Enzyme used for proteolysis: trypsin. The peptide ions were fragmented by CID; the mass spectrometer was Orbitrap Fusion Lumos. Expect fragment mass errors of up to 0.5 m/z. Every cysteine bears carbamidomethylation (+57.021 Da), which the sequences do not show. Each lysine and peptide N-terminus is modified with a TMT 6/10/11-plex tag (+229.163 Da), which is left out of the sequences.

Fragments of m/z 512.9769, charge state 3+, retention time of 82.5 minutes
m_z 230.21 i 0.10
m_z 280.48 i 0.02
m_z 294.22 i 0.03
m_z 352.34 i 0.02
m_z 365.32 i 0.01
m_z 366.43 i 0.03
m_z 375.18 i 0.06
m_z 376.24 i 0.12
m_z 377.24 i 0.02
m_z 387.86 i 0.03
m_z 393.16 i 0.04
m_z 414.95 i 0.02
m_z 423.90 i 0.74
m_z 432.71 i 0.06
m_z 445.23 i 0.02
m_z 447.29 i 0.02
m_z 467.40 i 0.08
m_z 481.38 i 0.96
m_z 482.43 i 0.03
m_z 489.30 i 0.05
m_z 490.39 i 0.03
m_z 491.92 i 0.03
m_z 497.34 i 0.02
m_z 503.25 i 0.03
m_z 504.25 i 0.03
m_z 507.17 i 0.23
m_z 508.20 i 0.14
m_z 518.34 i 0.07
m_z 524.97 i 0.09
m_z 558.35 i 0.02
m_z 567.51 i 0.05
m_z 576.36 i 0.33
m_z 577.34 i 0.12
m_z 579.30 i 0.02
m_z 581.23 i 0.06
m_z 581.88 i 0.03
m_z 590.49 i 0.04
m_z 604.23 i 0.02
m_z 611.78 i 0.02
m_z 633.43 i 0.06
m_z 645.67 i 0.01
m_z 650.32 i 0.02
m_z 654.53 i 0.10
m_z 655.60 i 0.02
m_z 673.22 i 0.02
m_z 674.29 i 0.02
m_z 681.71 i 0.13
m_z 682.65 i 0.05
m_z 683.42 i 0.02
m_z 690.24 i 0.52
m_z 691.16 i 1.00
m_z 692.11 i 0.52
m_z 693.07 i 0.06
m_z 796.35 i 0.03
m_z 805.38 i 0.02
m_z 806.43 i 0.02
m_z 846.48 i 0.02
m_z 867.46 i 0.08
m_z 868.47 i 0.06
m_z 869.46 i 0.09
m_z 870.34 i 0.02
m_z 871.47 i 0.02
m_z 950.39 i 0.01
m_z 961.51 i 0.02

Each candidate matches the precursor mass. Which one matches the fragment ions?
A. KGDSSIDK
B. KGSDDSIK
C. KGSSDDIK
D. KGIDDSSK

Best fit: B
The b and y ions that match come to 10 for A, 15 for B, 11 for C and 5 for D.

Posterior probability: 99%
Peaks accounted for:
| m/z | ion |
|---|---|
| 294.22 | b1^2 |
| 376.24 | y1 |
| 377.24 | y1+i |
| 423.90 | b4^2 |
| 447.29 | y6^2 |
| 481.38 | b5^2 |
| 489.30 | y2 |
| 507.17 | p-H2O^3 |
| 524.97 | b6^2 |
| 576.36 | y3 |
| 577.34 | y3+i |
| 581.23 | b7^2 |
| 691.16 | y4 |
| 692.11 | y4+i |
| 806.43 | y5 |
| 846.48 | b4 |
| 961.51 | b5 |